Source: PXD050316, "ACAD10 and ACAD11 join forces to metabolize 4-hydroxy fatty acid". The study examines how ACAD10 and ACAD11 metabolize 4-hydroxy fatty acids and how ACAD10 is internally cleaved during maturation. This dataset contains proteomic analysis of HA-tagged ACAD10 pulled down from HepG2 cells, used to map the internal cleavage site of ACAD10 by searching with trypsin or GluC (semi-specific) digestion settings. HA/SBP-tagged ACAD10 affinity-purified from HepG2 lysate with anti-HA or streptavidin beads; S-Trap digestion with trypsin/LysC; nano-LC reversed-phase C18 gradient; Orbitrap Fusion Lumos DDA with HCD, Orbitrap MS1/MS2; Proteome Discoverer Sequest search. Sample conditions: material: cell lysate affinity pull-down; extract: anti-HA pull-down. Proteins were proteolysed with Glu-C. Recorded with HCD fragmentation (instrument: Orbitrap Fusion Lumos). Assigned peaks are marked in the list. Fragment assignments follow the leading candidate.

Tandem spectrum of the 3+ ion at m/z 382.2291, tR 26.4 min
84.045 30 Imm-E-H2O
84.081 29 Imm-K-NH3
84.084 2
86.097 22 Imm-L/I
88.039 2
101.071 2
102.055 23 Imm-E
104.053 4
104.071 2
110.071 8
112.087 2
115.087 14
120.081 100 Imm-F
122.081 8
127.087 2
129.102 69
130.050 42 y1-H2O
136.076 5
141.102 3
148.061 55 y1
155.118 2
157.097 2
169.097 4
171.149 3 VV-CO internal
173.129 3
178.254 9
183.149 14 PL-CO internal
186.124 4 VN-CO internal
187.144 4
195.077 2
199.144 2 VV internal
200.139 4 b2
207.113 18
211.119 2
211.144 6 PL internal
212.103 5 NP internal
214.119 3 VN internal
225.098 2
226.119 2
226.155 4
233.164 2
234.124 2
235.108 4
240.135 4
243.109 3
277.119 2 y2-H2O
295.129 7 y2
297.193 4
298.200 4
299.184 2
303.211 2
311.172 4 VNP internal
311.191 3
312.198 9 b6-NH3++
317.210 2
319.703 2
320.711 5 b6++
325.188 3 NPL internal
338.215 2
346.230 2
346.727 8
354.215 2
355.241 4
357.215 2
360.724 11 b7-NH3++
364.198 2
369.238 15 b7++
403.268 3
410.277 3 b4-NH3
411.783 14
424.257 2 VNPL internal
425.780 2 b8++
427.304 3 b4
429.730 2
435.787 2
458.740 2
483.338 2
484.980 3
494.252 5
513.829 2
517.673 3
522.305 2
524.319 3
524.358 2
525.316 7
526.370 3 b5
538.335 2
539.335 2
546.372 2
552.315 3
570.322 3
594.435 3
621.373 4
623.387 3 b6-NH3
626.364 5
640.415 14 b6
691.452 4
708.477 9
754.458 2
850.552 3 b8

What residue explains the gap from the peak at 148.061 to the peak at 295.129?
A difference of 147.068 is observed; it matches phenylalanine (F), residue mass 147.068.

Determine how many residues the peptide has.
Number of residues: 10.

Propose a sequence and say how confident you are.
AKKVVNPLFE
Posterior probability: 0.99